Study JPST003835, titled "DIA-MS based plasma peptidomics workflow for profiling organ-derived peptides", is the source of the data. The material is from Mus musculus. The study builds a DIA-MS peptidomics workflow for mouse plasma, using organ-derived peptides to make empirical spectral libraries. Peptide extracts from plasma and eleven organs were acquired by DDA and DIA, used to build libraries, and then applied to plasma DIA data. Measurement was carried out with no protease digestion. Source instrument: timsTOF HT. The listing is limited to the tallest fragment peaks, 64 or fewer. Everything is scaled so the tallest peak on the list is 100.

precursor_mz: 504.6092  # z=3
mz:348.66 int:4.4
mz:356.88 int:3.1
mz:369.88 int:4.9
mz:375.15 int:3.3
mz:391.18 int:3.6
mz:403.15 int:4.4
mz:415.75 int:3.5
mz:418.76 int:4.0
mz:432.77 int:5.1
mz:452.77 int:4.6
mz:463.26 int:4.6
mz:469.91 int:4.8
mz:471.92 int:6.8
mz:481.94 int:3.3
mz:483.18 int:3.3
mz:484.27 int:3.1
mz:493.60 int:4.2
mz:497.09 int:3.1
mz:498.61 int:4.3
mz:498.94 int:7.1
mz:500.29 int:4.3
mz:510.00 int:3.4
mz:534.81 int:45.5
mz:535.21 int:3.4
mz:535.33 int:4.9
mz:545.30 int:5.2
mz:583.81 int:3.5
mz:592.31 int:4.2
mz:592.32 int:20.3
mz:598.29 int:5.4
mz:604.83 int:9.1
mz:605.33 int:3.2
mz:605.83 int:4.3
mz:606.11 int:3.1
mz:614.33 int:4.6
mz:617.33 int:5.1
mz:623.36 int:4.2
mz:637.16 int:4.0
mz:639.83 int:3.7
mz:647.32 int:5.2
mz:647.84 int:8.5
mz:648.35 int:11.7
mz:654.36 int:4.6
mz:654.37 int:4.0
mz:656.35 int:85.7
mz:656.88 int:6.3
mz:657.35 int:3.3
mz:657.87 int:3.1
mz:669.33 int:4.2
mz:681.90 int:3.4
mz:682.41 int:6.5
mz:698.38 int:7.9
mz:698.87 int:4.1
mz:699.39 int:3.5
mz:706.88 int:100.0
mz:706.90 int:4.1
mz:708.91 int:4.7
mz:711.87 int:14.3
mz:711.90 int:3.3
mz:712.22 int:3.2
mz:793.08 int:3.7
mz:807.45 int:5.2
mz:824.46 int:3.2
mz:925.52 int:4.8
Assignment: VTQDPARKKPWW, confident
Molecular formula: C71H106N20O17; Calculated monoisotopic mass: 1510.8045 Da; Explained intensity: 55%; Cleavages seen: 6 of 11; From protein: 3-hydroxyanthranilate 3,4-dioxygenase (Haao, Q78JT3); Position in protein: 275-286; Taxon: Mus musculus; Observed mass: 1510.806 Da
Peak annotations: 391.18: y2, 498.61: precursor-H2O³⁺, 498.94: precursor-H2O³⁺ iso1, 534.81: y8²⁺, 583.81: y9-NH3²⁺, 592.32: y9²⁺, 647.84: y10-NH3²⁺, 648.35: y10-NH3²⁺ iso1, 654.36: b11²⁺, 656.35: y10²⁺, 706.88: y11²⁺